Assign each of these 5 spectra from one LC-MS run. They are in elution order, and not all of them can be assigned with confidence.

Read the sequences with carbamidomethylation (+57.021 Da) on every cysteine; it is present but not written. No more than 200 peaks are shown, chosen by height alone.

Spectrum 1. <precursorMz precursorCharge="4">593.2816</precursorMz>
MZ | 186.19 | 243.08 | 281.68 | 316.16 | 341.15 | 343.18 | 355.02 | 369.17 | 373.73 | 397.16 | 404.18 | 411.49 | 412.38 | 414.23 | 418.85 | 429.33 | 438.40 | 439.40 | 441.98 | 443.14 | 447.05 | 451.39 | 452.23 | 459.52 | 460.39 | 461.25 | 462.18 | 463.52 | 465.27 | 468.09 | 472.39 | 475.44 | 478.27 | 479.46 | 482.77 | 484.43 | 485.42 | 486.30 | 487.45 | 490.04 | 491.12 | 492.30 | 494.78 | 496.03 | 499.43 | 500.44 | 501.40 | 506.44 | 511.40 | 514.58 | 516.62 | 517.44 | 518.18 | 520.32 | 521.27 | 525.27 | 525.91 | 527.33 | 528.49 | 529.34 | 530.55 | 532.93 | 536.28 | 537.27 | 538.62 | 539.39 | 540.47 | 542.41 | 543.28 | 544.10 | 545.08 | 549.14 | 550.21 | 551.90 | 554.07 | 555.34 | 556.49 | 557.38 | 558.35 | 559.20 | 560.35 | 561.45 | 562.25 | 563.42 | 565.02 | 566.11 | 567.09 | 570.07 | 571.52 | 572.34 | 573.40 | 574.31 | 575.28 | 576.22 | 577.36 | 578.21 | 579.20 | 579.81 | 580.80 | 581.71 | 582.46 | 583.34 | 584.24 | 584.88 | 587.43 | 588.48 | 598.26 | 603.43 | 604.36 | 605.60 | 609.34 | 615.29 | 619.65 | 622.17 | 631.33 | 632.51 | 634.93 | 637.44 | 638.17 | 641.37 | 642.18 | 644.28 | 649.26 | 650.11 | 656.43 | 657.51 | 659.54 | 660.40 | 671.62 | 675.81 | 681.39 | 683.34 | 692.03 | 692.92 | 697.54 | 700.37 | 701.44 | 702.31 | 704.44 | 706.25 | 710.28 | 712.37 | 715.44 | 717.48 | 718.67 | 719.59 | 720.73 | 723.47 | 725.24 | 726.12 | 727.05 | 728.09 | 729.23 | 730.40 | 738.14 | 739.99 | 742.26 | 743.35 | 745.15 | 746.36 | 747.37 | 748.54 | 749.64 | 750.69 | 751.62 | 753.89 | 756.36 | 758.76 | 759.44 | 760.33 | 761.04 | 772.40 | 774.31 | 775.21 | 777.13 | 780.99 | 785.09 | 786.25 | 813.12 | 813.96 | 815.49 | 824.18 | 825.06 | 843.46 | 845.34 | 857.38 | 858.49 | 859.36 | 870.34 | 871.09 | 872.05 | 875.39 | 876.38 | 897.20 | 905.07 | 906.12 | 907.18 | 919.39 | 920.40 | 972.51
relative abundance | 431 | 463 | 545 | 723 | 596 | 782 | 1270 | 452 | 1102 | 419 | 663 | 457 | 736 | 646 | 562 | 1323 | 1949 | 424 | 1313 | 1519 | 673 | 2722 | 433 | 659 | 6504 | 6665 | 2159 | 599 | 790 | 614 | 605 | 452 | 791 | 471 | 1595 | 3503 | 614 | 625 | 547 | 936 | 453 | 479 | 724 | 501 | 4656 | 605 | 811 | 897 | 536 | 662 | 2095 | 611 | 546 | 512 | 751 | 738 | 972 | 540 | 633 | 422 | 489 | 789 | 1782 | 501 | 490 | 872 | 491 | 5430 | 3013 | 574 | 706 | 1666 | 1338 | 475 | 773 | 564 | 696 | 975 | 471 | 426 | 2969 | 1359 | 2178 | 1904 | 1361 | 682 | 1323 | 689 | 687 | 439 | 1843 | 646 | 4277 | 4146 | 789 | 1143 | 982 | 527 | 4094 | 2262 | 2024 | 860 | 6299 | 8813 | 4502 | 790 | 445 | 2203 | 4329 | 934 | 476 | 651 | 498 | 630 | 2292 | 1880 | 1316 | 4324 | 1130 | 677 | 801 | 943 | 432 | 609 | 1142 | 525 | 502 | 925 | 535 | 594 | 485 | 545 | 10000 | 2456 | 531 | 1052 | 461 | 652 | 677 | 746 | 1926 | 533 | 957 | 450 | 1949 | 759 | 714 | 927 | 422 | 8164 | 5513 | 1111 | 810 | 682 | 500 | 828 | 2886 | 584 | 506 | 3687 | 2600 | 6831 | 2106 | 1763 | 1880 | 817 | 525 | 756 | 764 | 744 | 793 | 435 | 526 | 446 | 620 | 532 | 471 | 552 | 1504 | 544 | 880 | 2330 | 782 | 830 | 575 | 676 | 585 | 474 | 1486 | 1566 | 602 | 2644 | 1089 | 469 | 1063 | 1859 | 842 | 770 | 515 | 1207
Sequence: GHPLEGYKEPCGGLEDAVNEAK
Conf.: 99%
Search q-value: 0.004
Residues whose order the peaks leave open: G1-H2, P3-K8, E9-C11, N19-K22
Peak labels: y4 at 461.25, y5 at 560.35, y6 at 631.33, y7 at 746.36, y8 at 875.39, y20(3+) at 726.12, b8(2+) at 441.98, b11(2+) at 634.93, b13(2+) at 692.03, b14(2+) at 748.54, b14(3+) at 499.43, b15(2+) at 813.12, b15(3+) at 542.41, b16(2+) at 870.34, b16(3+) at 580.80, b17(2+) at 906.12, b17(3+) at 604.36, b18(3+) at 637.44, y4 M+1 at 462.18, y5 M+1 at 561.45, y8 M+1 at 876.38

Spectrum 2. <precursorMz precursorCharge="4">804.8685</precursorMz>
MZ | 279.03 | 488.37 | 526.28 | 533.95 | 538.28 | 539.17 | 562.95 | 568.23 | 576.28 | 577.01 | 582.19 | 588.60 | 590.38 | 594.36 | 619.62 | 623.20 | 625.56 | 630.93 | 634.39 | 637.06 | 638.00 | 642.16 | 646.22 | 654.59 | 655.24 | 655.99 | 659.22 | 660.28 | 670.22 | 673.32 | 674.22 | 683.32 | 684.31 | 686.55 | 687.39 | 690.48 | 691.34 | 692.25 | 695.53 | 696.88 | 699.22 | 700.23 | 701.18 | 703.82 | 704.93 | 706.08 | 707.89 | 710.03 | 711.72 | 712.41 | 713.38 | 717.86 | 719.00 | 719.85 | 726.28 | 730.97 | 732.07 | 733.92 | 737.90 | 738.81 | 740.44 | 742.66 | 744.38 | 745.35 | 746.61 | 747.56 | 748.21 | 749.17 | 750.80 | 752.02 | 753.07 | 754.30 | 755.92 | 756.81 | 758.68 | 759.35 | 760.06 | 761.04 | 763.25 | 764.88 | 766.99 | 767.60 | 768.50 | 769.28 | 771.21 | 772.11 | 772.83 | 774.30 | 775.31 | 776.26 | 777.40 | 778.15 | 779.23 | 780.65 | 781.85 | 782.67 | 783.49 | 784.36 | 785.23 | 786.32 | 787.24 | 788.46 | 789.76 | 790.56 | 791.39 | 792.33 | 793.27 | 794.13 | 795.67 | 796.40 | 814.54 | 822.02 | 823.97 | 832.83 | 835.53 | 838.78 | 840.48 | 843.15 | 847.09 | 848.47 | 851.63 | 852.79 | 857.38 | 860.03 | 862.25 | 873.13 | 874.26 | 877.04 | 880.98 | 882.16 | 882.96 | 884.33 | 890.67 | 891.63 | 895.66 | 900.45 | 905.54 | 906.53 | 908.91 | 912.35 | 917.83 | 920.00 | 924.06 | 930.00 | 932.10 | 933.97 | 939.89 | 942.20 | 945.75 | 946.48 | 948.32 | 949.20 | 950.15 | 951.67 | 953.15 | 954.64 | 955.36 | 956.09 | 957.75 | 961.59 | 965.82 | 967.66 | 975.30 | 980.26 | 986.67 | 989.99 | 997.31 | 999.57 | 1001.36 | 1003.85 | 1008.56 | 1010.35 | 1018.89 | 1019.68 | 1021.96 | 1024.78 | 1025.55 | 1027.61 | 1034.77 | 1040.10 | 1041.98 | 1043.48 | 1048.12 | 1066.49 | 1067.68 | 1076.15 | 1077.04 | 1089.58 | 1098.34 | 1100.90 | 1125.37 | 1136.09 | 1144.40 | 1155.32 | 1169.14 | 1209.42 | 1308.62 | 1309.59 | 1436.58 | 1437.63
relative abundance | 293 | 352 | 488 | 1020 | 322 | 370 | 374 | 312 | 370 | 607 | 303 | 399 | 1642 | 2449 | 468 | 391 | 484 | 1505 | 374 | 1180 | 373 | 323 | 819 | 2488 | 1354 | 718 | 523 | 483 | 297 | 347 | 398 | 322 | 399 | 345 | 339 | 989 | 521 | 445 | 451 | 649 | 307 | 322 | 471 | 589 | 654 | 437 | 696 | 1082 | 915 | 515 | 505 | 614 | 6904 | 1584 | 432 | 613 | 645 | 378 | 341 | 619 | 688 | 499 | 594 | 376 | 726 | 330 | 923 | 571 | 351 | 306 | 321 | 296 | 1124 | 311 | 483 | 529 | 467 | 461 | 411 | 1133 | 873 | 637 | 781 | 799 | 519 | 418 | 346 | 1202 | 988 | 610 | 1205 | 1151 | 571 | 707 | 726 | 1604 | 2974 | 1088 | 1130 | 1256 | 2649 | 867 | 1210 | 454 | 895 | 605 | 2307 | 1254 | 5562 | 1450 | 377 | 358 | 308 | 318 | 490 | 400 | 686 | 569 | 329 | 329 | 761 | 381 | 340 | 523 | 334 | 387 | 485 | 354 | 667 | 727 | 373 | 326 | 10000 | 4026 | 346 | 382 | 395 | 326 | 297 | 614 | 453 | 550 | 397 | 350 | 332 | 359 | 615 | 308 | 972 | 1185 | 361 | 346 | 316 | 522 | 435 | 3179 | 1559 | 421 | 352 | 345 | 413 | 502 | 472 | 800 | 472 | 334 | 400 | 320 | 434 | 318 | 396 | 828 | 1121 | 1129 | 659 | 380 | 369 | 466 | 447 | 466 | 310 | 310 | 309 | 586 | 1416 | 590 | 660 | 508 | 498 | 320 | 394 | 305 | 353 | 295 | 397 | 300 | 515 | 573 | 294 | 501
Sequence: NLHM[Oxidation]AEAPADLEQPTSSFHVGTCFANAQR selected as M+1
Conf.: 60%
Lower-ranked matches: NLHM[Oxidation]AEAPADLEQ[Deamidated]PTSSFHVGTCFANAQR (10%); NLHM[Oxidation]AEAPADLEQPTSSFHVGTCFAN[Deamidated]AQR (5%); N[Deamidated]LHM[Oxidation]AEAPADLEQPTSSFHVGTCFANAQR (5%)
Peak labels, taking the likeliest candidate: y14(2+) at 791.39, y16(2+) at 890.67, y17(2+) at 954.64, y18(2+) at 1018.89, y20(3+) at 755.92, b6 at 712.41, b7 at 783.49, b10(2+) at 533.95, b11(2+) at 590.38, b13 at 1436.58, b13(2+) at 719.00, y11(2+) or y17-H2O(3+) at 630.93, b7 M+1 at 784.36

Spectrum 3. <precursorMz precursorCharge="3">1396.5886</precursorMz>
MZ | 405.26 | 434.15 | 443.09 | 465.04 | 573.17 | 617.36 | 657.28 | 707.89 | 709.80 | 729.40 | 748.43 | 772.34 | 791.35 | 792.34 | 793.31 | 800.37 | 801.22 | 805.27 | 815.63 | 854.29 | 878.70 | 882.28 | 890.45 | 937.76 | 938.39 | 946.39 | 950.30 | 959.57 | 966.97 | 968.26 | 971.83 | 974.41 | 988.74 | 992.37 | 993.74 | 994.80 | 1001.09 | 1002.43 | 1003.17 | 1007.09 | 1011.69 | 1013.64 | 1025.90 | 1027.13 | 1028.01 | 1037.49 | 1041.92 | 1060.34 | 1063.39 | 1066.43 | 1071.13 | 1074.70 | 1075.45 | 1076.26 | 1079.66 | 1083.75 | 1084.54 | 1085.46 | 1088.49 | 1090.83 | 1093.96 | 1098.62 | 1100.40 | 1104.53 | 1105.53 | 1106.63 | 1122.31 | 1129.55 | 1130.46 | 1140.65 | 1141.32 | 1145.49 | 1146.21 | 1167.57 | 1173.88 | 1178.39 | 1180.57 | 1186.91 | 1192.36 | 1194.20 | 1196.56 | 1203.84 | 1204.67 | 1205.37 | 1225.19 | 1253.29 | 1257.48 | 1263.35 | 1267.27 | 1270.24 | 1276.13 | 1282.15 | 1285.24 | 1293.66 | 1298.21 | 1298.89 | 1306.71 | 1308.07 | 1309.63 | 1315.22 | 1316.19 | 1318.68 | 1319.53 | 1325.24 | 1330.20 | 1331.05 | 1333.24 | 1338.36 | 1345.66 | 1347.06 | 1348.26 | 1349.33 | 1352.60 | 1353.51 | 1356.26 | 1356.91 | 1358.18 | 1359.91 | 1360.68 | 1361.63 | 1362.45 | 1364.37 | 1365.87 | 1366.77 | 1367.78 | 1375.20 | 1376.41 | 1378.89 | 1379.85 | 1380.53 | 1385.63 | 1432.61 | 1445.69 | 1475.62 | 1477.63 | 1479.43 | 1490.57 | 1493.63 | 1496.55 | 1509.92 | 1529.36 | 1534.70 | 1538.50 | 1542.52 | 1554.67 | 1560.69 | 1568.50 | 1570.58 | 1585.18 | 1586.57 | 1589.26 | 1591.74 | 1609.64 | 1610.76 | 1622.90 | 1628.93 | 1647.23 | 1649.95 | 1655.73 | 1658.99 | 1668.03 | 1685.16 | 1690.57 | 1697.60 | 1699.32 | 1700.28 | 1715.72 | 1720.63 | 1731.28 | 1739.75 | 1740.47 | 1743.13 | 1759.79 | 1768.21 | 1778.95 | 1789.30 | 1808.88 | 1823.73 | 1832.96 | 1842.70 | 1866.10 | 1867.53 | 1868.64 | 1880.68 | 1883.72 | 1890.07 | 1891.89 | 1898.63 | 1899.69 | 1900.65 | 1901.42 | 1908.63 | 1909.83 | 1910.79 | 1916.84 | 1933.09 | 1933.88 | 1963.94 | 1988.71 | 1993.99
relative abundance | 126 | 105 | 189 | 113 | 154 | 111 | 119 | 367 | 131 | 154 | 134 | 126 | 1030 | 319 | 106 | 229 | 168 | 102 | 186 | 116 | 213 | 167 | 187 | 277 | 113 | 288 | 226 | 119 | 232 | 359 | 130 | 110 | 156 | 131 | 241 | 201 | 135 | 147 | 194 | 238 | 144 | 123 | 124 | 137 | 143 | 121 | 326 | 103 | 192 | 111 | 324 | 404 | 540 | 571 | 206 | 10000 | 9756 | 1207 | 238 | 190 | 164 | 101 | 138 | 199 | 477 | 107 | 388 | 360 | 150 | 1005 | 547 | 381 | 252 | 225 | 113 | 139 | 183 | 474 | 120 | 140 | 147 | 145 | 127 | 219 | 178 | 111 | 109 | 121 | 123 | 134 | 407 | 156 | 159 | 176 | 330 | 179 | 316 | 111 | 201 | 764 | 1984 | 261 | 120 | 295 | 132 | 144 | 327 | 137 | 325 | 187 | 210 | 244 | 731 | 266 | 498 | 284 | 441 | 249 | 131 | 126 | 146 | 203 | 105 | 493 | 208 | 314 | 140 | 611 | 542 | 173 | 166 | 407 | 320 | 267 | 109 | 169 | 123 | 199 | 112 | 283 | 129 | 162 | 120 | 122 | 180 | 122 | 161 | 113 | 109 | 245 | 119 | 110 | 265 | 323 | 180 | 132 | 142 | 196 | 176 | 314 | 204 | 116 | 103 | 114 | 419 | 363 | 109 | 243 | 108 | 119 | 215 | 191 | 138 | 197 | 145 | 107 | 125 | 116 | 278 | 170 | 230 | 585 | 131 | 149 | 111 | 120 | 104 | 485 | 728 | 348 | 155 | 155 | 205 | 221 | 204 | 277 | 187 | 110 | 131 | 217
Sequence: LN[Deamidated]EVSQKCEDIDECSTIPGICEGGECTNTVSSYFCK
Conf.: 70%
Lower-ranked matches: LNEVSQ[Deamidated]KCEDIDECSTIPGICEGGECTNTVSSYFCK (10%)
The fragments leave the site open.
Peak labels, taking the likeliest candidate: y6 at 791.35, y9 at 1105.53, y14 at 1609.64, y19(2+) at 1083.75, b7 at 800.37, b12 at 1432.61, b16 at 1909.83, b20(2+) at 1145.49, b23(2+) at 1318.68, b30(2+) at 1699.32, y9-NH3 at 1088.49, y6 M+1 at 792.34, y9 M+1 at 1106.63, y14 M+1 at 1610.76, b16 M+1 at 1910.79

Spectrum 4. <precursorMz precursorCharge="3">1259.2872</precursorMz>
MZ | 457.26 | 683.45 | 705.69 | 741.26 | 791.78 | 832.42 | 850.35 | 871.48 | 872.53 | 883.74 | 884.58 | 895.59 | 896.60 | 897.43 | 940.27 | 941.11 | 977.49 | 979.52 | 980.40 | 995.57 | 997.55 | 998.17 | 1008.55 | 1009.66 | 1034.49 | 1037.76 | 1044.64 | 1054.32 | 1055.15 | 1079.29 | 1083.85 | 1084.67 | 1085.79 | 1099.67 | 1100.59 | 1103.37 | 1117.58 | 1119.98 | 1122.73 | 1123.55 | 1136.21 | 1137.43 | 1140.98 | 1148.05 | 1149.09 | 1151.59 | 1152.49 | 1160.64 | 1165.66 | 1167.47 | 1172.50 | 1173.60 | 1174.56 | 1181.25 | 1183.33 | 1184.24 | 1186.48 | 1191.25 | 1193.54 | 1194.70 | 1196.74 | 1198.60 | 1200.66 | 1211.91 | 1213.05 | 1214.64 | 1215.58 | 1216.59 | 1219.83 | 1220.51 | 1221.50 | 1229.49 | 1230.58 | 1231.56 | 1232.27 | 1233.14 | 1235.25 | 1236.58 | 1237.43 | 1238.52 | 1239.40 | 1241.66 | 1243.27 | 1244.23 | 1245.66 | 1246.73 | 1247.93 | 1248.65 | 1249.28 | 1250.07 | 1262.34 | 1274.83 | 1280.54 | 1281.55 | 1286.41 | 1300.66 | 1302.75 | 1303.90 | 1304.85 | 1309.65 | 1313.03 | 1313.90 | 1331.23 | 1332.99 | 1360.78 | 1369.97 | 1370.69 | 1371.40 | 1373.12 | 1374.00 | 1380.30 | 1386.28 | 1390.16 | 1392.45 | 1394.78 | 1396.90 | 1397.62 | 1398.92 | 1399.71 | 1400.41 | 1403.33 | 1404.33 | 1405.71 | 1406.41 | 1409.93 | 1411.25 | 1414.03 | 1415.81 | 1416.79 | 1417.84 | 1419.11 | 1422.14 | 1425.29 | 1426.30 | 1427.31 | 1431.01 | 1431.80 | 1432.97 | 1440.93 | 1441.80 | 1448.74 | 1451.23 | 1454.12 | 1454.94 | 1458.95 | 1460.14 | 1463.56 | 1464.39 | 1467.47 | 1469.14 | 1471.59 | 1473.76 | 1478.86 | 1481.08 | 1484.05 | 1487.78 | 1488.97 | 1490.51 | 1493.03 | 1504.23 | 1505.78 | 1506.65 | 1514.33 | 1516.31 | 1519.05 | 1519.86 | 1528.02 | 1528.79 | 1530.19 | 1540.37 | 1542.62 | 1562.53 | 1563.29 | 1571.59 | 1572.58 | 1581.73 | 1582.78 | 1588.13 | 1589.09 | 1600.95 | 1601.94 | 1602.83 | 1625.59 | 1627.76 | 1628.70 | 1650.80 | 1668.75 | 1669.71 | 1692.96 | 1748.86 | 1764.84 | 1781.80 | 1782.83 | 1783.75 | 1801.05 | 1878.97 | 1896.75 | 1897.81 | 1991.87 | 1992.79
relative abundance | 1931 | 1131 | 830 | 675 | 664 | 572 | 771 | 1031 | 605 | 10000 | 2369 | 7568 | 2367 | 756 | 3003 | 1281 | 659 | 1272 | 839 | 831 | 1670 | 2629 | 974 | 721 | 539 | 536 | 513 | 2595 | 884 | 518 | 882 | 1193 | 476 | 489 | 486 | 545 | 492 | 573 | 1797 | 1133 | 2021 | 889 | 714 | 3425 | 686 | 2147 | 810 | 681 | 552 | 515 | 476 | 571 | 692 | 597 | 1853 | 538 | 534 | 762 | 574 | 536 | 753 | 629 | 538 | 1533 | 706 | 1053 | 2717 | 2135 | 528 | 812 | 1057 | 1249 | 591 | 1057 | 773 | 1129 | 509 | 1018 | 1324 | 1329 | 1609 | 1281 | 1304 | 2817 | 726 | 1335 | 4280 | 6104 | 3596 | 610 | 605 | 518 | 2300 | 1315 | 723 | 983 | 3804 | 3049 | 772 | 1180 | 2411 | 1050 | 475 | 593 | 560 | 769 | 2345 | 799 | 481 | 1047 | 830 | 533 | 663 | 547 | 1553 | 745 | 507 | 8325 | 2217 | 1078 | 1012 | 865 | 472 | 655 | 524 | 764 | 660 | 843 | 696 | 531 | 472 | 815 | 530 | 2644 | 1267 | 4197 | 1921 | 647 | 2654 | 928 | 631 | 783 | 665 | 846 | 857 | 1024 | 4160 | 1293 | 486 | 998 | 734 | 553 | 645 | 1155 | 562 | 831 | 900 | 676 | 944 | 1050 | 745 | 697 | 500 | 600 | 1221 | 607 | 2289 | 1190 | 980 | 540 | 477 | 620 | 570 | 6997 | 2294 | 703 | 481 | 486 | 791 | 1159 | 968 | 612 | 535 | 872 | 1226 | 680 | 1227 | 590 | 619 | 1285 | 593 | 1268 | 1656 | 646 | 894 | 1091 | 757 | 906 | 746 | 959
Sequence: VEYELSEEGDEPQYLDLPSTATSVN[Deamidated]IPDLLPGRK
Conf.: 70%
Lower-ranked matches: VEYELSEEGDEPQ[Deamidated]YLDLPSTATSVNIPDLLPGRK (10%)
The fragments leave the site open.
Peak labels, taking the likeliest candidate: y4 at 457.26, y6 at 683.45, y8 at 895.59, y9 at 1008.55, y12 at 1309.65, y17(2+) at 883.74, y18(2+) at 940.27, y19(2+) at 998.17, y21(2+) at 1136.21, y23(2+) at 1248.65, y25(2+) at 1370.69, y26(2+) at 1398.92, y27(2+) at 1463.56, y29(2+) at 1571.59, y30(2+) at 1628.70, y31(2+) at 1692.96, b7 at 850.35, b8 at 979.52, b10 at 1151.59, b11 at 1280.54, b14 at 1668.75, b15 at 1781.80, b16 at 1896.75, b20(2+) at 1148.05, b7-H2O at 832.42, y8 M+1 at 896.60, b8 M+1 at 980.40, y9 M+1 at 1009.66, b10 M+1 at 1152.49, b11 M+1 at 1281.55, b14 M+1 at 1669.71, b15 M+1 at 1782.83, b16 M+1 at 1897.81

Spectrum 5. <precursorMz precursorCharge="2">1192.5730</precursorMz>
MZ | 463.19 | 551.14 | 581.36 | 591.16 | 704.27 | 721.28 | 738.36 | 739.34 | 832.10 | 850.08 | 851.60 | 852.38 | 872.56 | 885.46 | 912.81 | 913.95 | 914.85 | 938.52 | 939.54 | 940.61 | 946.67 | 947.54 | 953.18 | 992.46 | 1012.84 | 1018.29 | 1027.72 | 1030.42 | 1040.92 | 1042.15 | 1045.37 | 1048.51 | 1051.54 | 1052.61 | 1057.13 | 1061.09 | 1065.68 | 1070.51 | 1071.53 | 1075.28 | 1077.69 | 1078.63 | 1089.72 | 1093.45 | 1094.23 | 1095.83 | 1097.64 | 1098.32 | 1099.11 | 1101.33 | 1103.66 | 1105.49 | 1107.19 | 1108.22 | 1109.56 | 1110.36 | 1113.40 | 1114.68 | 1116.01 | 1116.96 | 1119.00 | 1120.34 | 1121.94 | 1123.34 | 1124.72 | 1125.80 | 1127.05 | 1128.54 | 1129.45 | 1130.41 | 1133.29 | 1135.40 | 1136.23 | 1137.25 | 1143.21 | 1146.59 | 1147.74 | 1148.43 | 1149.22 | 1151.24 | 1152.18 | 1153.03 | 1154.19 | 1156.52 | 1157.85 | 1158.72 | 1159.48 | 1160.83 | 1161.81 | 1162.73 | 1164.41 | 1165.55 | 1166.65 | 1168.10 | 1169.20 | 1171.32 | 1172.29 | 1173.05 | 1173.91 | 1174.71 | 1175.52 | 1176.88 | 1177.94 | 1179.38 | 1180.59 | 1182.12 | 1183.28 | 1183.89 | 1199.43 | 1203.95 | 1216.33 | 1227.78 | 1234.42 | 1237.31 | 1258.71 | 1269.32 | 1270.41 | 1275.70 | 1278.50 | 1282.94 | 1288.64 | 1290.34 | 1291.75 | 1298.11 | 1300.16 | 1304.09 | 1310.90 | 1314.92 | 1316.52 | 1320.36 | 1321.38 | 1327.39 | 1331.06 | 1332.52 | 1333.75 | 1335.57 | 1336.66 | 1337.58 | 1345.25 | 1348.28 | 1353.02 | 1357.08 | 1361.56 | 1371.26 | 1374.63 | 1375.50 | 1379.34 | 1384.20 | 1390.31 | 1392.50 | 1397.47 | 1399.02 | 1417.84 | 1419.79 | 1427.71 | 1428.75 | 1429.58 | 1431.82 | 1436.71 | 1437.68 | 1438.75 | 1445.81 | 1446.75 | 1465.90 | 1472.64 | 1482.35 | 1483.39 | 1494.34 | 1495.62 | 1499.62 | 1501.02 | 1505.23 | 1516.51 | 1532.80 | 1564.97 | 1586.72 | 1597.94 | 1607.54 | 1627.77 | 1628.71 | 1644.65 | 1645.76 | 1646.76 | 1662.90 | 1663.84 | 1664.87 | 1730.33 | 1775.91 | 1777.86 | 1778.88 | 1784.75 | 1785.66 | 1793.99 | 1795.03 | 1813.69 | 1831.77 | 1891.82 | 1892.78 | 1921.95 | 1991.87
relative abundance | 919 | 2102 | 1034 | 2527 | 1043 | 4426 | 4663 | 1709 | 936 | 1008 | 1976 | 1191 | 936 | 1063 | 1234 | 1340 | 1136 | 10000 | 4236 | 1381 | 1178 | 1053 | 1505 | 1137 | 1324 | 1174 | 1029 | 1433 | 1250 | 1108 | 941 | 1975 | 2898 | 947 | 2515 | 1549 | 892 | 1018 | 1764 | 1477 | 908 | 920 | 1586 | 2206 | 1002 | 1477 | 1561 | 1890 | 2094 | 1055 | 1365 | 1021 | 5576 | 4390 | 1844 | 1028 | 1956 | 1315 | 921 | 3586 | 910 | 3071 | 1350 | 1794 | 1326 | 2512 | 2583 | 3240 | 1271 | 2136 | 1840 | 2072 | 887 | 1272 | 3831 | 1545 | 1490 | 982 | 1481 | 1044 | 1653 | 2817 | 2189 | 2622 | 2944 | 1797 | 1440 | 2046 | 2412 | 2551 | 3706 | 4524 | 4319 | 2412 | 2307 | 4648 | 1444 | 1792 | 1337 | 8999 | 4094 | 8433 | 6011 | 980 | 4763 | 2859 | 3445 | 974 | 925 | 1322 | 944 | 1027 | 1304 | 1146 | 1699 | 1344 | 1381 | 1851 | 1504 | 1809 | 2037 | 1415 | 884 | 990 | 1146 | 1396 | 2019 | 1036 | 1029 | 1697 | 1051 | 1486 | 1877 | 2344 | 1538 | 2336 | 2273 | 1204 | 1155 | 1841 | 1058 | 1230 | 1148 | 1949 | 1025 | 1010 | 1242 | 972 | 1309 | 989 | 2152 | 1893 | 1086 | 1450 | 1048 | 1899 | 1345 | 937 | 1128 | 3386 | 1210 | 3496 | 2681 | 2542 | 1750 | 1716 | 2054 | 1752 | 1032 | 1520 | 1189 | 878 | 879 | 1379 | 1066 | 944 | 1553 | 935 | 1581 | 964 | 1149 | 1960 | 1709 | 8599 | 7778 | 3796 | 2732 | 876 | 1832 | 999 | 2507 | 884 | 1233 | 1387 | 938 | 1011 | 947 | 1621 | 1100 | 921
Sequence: AVTGYNDPETGN[Deamidated]IISLFQAMNK
Conf.: 75%
Lower-ranked matches: AVTGYNDPETGNIISLFQAMNK selected as M+1 (15%)
Peak labels, taking the likeliest candidate: y4 at 463.19, y6 at 738.36, y8 at 938.52, y9 at 1051.54, y12 at 1336.66, y13 at 1437.68, y15 at 1663.84, y16 at 1778.88, b7 at 721.28, b10 at 1048.51, b11 at 1105.49, b18 at 1921.95, y10-H2O at 1146.59, b7-NH3 at 704.27, b10-H2O at 1030.42, b13-NH3 at 1316.52, precursor-H2O(2+) at 1183.28, y6 M+1 at 739.34, y8 M+1 at 939.54, y9 M+1 at 1052.61, y12 M+1 at 1337.58, y13 M+1 at 1438.75, y15 M+1 at 1664.87

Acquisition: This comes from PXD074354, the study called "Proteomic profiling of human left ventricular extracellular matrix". The sample was taken from Homo sapiens. Experimental condition: material: decellularized left ventricular extracellular matrix (pooled). Digested with trypsin. The spectra come from LTQ Orbitrap, and fragmentation was by CID. Fragment m/z values are accurate only to about 0.5.